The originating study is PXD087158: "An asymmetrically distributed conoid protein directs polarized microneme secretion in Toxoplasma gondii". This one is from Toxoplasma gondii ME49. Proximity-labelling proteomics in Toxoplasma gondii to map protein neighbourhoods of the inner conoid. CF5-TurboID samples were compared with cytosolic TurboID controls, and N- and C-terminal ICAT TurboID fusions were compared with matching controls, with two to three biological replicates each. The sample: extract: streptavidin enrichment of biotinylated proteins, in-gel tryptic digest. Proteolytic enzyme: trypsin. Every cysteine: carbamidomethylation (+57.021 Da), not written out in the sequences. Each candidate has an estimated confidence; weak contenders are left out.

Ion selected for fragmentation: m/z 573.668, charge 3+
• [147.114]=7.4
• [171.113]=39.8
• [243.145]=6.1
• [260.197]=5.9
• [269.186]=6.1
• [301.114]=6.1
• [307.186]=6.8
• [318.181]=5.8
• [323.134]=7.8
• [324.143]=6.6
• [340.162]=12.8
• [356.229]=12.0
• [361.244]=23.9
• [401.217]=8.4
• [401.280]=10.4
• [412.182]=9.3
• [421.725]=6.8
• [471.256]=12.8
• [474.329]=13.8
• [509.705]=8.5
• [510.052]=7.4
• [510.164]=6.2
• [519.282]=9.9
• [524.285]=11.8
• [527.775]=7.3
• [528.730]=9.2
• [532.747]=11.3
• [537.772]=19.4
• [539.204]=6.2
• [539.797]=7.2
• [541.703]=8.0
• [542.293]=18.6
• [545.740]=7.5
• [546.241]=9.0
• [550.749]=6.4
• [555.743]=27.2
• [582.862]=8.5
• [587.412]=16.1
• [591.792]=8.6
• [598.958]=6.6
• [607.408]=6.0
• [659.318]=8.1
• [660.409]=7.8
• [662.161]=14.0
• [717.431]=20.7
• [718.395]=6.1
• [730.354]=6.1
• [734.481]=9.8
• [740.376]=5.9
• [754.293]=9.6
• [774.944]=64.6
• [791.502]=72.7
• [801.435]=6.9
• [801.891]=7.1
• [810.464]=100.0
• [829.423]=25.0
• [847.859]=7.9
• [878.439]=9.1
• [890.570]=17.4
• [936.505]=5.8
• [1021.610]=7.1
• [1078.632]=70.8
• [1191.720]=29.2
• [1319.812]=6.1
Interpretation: VADNKIGMVGFLITLK (confident, 99%)
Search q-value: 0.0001 | Taxon: Toxoplasma gondii | Order not shown by the fragments: none
Marked peaks:
m/z 147.114: y1
m/z 171.113: b2
m/z 243.145: int. NK
m/z 260.197: y2
m/z 301.114: int. ADN
m/z 318.181: int. GFL
m/z 356.229: int. NKI
m/z 361.244: y3
m/z 471.256: int. DNKI
m/z 474.329: y4
m/z 587.412: y5
m/z 660.409: y12++
m/z 717.431: y13++
m/z 734.481: y6
m/z 774.944: y14++
m/z 791.502: y7
m/z 810.464: y15++
m/z 829.423: b8
m/z 890.570: y8
m/z 1021.610: y9
m/z 1078.632: y10
m/z 1191.720: y11
m/z 1319.812: y12